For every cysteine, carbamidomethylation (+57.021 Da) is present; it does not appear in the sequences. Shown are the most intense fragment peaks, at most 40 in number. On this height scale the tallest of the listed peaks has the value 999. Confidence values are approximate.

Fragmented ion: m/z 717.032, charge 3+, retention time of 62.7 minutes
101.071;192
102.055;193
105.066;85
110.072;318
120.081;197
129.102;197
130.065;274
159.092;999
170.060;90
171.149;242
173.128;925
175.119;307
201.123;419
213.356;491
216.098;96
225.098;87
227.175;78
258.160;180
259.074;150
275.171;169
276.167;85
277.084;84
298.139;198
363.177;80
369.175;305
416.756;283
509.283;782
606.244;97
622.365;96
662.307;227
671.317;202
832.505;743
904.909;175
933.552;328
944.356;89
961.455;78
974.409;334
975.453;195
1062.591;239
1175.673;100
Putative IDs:
1. TVEM[Oxidation]EPAEAIETPLLPHQK | firm
Modified residues: oxidation on M4
Intensity explained: 61%
Bond coverage: 9 of 18
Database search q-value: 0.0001
From protein: Helicase-like transcription factor (Hltf, Q6PCN7)
Residues the ladder does not order: T1-V2, E3-E5, P6-A9, P13-L14, P16-H17, Q18-K19
Fragment assignments: y2 = 275.171, y4 = 509.283, y5 = 622.365, y7 = 832.505, y7(2+) = 416.756, y8 = 933.552, y9 = 1062.591, y10 = 1175.673, b2 = 201.123, b5 = 606.244, b9 = 974.409, y1-18 = 129.102, a2 = 173.128, int. LL = 227.175, int. EM[Oxidation]-18 = 259.074, int. EM[Oxidation] = 277.084, int. EPA = 298.139, int. PHQ = 363.177, int. PAEA = 369.175, Q immonium = 101.071, E immonium = 102.055, H immonium = 110.072

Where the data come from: Sampled organism(s): Mus musculus. The study seeks RNA-binding proteins that prefer m6A-modified RNA, using a biotinylated RNA bait from a known m6A site in the Dlg4 (PSD-95) mRNA 3'-UTR. Lysates of a mouse hippocampal cell line were pulled down with m6A-RNA, unmodified A-RNA or no RNA, and the eluates were compared by proteomics. Experimental condition: strain: mHippoE-2; material: hippocampal cell line lysate; extract: RNA pulldown, streptavidin-agarose, biotin elution. Enzymatic digestion was performed using trypsin. Tandem mass spectra were obtained on Q Exactive HF.